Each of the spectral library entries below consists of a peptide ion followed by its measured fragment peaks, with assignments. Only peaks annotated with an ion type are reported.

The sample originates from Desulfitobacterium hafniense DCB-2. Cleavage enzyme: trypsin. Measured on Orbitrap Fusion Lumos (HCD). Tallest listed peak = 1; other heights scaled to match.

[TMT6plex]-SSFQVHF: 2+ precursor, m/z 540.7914
• 101.072 (0.04) immonium Q
• 110.072 (0.71) immonium H
• 120.082 (0.08) immonium F
• 209.141 (0.02) VH-CO internal
• 230.172 (0.06) cleaved tag
• 237.136 (0.04) VH internal
• 285.136 (0.10) y(2)-H2O
• 289.209 (0.01) a(1)
• 303.147 (0.26) y(2)
• 317.204 (0.06) b(1)
• 376.242 (0.03) a(2)
• 386.226 (0.03) b(2)-H2O
• 402.216 (0.01) y(3)
• 404.237 (0.21) b(2)
• 523.311 (0.14) a(3)
• 533.296 (0.04) b(3)-H2O
• 551.306 (0.41) b(3)
• 651.370 (0.29) a(4)
• 661.354 (0.02) b(4)-H2O
• 679.365 (1.00) b(4)
• 750.439 (0.14) a(5)
• 778.434 (0.25) b(5)
Estimated confidence: 95%

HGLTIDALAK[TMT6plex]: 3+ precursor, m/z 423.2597
• 110.072 (0.21) immonium H
• 143.119 (0.02) GL-CO internal
• 157.135 (0.07) AL-CO internal
• 159.077 (0.03) DA-CO internal
• 167.094 (0.04) a(2)
• 171.114 (0.01) GL internal
• 185.130 (0.02) AL internal
• 187.073 (0.01) DA internal
• 187.145 (0.03) LT-CO internal
• 195.089 (0.33) b(2)
• 197.130 (0.01) LT-H2O internal
• 215.140 (0.03) LT internal
• 229.120 (0.02) ID internal
• 230.172 (0.24) cleaved tag
• 254.151 (0.03) GLT-H2O internal
• 272.162 (0.03) GLT internal
• 280.179 (0.02) a(3)
• 290.163 (0.17) b(3)-H2O
• 308.174 (0.15) b(3)
• 330.168 (0.03) TID internal
• 359.252 (0.01) y(1)-NH3
• 376.278 (0.54) y(1)
• 381.227 (0.01) a(4)
• 391.211 (0.25) b(4)-H2O
• 409.222 (0.16) b(4)
• 447.316 (1.00) y(2)
• 494.311 (0.03) a(5)
• 504.296 (0.05) b(5)-H2O
• 522.307 (0.07) b(5)
• 560.400 (0.09) y(3)
• 619.324 (0.05) b(6)-H2O
• 631.438 (0.02) y(4)
• 637.334 (0.23) b(6)
• 680.376 (0.04) a(7)
• 690.361 (0.04) b(7)-H2O
• 708.371 (0.05) b(7)
• 746.464 (0.01) y(5)
Estimated confidence: 99%

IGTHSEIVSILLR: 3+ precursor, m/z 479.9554
• 102.056 (0.04) immonium E
• 110.072 (0.64) immonium H
• 143.119 (0.04) a(2)
• 158.093 (0.12) y(1)-NH3
• 175.120 (0.74) y(1)
• 271.178 (0.22) y(2)-NH3
• 278.125 (0.05) GTH-H2O internal
• 288.205 (0.18) y(2)
• 296.137 (0.14) GTH internal
• 314.209 (0.13) SIL internal
• 383.170 (0.11) GTHS internal
• 384.263 (0.13) y(3)-NH3
• 401.290 (0.57) y(3)
• 409.222 (0.12) b(4)
• 478.244 (0.10) b(5)-H2O
• 496.255 (0.06) b(5)
• 514.375 (0.28) y(4)
• 597.302 (0.11) a(6)
• 601.407 (1.00) y(5)
• 607.288 (0.20) b(6)-H2O
• 625.297 (0.39) b(6)
• 700.476 (0.20) y(6)
• 710.386 (0.07) a(7)
• 720.375 (0.06) b(7)-H2O
• 738.383 (0.25) b(7)
• 1029.637 (0.11) y(9)
Estimated confidence: 99%